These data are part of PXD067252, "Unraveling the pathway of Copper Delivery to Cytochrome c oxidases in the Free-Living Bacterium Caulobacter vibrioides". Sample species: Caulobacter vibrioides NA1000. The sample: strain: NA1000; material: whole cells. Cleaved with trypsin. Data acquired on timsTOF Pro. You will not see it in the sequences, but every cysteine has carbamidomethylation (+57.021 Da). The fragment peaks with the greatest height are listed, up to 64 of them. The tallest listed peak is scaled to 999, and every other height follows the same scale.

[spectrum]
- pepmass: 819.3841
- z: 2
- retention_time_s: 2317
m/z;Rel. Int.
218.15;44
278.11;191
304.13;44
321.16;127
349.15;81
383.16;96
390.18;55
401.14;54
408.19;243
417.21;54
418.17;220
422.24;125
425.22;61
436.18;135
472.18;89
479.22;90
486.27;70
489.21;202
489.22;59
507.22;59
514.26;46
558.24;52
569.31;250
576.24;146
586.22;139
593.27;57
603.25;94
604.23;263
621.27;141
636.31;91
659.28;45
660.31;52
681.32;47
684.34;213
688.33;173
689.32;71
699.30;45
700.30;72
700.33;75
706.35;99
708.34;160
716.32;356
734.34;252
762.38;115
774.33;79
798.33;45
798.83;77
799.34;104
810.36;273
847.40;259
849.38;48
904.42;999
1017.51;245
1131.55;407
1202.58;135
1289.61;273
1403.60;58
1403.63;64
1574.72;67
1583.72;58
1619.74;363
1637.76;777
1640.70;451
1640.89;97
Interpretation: GYGASANIGYDFGFAK
Estimated probability: 0.99
Other contenders: nothing close
Elemental formula: C76H104N18O23; Theoretical neutral mass: 1636.7522 Da; Precursor mass error: +0.9 ppm; Share of listed intensity explained: 62%; Bond coverage: 11 of 15; Observed mass: 1636.754 Da; Residues whose order the peaks leave open: G1-G3, G13-F14, A15-K16
Ion assignments: 218.15 y2+ | 278.11 b3+ | 321.16 a4+ | 349.15 b4+ | 408.19 a5+ | 418.17 b5-H2O+ | 422.24 y4+ | 436.18 b5+ | 479.22 a6+ | 489.21 b6-H2O+ | 507.22 b6+ | 569.31 y5+ | 593.27 a7+ | 603.25 b7-H2O+ | 604.23 b7-NH3+ | 621.27 b7+ | 636.31 y12-H2O++ | 684.34 y6+ | 700.33 y14-H2O++ | 706.35 a8+ | 734.34 b8+ | 847.40 y7+ | 904.42 y8+ | 1017.51 y9+ | 1131.55 y10+ | 1202.58 y11+ | 1289.61 y12+ | 1403.60 b14-NH3+ | 1637.76 precursor+